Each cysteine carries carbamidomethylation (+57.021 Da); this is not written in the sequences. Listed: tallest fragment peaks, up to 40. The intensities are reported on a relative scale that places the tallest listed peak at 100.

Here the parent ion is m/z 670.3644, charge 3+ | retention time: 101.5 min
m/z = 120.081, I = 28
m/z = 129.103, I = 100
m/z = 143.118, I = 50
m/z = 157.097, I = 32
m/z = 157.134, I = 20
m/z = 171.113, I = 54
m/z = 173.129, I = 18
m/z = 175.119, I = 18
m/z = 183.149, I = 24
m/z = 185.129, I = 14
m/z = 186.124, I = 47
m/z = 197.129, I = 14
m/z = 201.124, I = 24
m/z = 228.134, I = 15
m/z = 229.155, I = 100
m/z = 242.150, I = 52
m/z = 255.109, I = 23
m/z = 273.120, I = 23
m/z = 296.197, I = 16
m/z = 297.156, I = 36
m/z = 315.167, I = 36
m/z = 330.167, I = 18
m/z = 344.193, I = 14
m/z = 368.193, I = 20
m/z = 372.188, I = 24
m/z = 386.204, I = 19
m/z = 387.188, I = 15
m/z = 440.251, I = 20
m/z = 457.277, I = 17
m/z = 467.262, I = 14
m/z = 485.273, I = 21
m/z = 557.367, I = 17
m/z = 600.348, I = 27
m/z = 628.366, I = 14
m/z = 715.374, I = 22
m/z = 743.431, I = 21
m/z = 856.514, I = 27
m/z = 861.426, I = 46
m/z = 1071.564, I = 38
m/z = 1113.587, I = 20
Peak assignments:
  175.119 y(1)
  600.348 y(6)
  715.374 y(7)
  1113.587 y(11)
  171.113 b(2)
  242.150 b(3)
  143.118 a(2)
  330.167 internal-TLD
  387.188 internal-LDSA
Possible sequences:
  GLALPASAQSPSTLDSALGPR (0.90)
Molecular formula: C86H145N25O30; Matched intensity: 24%; Backbone bonds with an ion: 6 of 20; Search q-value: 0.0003; Residues the ladder does not order: G1-L2, L4-S10, P11-L14, S16-P20
Likely interfering peptide: LGGSAVISLEGKPL, charge 2, m/z 670.90; its peaks: b(3) 228.134, y(2) 229.155, b(4) 315.167, b(5) 386.204, b(6) 485.273, y(7) 743.431, y(8) 856.514

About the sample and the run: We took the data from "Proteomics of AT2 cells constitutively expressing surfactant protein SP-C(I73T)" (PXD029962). The origin of the sample is Mus musculus. The sample: strain: C57BL/6J; material: isolated lung alveolar type 2 cells; genotype: Sftpc I73T knock-in (I73T/CreERT). Digestion protease: trypsin. MS2 spectra: HCD, acquired on Q Exactive HF.